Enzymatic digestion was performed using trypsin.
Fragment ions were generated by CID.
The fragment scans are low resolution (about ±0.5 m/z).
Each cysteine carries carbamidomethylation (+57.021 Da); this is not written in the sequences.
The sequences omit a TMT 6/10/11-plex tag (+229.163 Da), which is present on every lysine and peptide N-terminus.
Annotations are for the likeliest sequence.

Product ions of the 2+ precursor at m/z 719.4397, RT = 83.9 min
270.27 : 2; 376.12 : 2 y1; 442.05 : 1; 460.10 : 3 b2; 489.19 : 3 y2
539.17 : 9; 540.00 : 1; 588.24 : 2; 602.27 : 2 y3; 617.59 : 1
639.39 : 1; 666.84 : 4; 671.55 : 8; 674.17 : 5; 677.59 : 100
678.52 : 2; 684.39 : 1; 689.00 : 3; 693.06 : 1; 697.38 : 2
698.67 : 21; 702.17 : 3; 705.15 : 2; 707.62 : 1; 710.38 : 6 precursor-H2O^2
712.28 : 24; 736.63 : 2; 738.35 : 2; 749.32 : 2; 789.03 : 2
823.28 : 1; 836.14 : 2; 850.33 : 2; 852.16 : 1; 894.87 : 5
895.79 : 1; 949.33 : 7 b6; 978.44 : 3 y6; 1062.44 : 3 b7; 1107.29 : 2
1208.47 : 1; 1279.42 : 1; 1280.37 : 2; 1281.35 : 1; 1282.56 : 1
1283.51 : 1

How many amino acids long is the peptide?
Peptide length = 8 residues.

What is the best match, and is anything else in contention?
1. TEQTFILK - 99%

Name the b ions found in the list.
b2, b6 and b7.

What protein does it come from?
Ribosomal protein S6 kinase delta-1 (Rps6kc1, Q8BLK9), residues 356 to 363.